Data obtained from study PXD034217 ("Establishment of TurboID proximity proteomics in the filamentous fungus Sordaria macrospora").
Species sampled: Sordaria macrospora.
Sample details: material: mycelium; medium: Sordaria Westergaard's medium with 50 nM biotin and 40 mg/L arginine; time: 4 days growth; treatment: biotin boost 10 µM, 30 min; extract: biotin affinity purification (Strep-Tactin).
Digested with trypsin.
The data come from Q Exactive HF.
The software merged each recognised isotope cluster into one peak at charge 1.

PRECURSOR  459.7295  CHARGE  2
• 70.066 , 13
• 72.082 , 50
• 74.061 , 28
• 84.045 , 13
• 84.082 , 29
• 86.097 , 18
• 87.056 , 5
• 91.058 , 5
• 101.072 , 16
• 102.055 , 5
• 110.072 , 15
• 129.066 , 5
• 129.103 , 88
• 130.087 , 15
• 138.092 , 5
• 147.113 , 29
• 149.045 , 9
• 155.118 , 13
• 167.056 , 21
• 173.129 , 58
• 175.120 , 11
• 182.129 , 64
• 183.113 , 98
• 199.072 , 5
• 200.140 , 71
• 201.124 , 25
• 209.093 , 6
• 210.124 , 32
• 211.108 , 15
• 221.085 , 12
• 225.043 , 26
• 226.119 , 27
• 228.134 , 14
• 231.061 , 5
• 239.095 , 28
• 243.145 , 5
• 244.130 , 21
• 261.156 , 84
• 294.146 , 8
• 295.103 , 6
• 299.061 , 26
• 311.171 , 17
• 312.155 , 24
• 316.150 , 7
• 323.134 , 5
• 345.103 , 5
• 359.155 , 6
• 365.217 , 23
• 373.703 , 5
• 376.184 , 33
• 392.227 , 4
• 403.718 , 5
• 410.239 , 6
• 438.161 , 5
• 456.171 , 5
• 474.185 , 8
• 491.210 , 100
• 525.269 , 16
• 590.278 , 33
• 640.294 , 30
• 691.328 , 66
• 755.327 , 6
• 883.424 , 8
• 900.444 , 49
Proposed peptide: QVTVDDNK 99%
Modified residues: none
Calculated mass: 917.4454 Da
Share of listed intensity explained: 71%
Backbone bonds with an ion: 6 of 7
Taxon: Sordaria macrospora
Neutral mass: 917.444 Da
Residues whose order the peaks leave open: Q1-V2
Peak labels:
• 70.066 , 13 "?"
• 72.082 , 50 "imm V"
• 74.061 , 28 "imm T"
• 84.045 , 13 "imm Q-NH3"
• 84.082 , 29 "imm K-NH3"
• 86.097 , 18 "?"
• 87.056 , 5 "imm N"
• 91.058 , 5 "?"
• 101.072 , 16 "a1"
• 102.055 , 5 "?"
• 110.072 , 15 "?"
• 129.066 , 5 "?"
• 129.103 , 88 "y1-H2O"
• 130.087 , 15 "y1-NH3"
• 138.092 , 5 "?"
• 147.113 , 29 "y1"
• 149.045 , 9 "?"
• 155.118 , 13 "?"
• 167.056 , 21 "?"
• 173.129 , 58 "int VT-CO"
• 175.120 , 11 "?"
• 182.129 , 64 "?"
• 183.113 , 98 "int VT-H2O"
• 199.072 , 5 "?"
• 200.140 , 71 "a2"
• 201.124 , 25 "int VT"
• 209.093 , 6 "?"
• 210.124 , 32 "b2-H2O"
• 211.108 , 15 "b2-NH3"
• 221.085 , 12 "?"
• 225.043 , 26 "?"
• 226.119 , 27 "?"
• 228.134 , 14 "b2"
• 231.061 , 5 "int DD"
• 239.095 , 28 "?"
• 243.145 , 5 "y2-H2O"
• 244.130 , 21 "y2-NH3"
• 261.156 , 84 "y2"
• 294.146 , 8 "?"
• 295.103 , 6 "?"
• 299.061 , 26 "?"
• 311.171 , 17 "b3-H2O"
• 312.155 , 24 "b3-NH3"
• 316.150 , 7 "int TVD"
• 323.134 , 5 "?"
• 345.103 , 5 "int DDN"
• 359.155 , 6 "y3-NH3"
• 365.217 , 23 "?"
• 373.703 , 5 "?"
• 376.184 , 33 "y3"
• 392.227 , 4 "?"
• 403.718 , 5 "?"
• 410.239 , 6 "b4-H2O"
• 438.161 , 5 "?"
• 456.171 , 5 "?"
• 474.185 , 8 "y4-NH3"
• 491.210 , 100 "y4"
• 525.269 , 16 "b5-H2O"
• 590.278 , 33 "y5"
• 640.294 , 30 "b6-H2O"
• 691.328 , 66 "y6"
• 755.327 , 6 "b7-NH3"
• 883.424 , 8 "?"
• 900.444 , 49 "?"